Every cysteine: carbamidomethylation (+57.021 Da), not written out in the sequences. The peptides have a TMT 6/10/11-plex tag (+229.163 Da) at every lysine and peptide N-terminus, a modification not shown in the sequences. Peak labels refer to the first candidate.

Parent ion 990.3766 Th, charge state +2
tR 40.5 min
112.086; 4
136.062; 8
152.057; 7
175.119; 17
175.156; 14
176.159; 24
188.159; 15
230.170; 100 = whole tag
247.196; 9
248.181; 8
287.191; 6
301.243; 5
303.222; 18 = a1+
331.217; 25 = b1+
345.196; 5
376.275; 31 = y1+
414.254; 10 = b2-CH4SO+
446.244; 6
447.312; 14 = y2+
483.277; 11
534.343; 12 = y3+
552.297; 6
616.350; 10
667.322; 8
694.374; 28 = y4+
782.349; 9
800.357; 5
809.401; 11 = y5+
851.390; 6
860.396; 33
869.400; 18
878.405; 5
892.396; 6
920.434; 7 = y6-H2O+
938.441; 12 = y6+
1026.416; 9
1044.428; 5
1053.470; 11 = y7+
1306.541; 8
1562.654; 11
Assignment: TM(ox)S(ph)S(ph)DDEDCSAK (0.95)
Mods: oxidation on M2, phosphorylation on S3 and phosphorylation on S4; Calculated mass: 1978.7344 Da; Precursor error: +2.1 ppm; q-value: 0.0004; Organism: Homo sapiens; Precursor neutral mass: 1978.739 Da

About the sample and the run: organism=Homo sapiens. Sample conditions: strain: KKU-100; material: biliary tract cancer cells; extract: IMAC phosphopeptide enrichment. For digestion, trypsin was used. Measured on Q Exactive.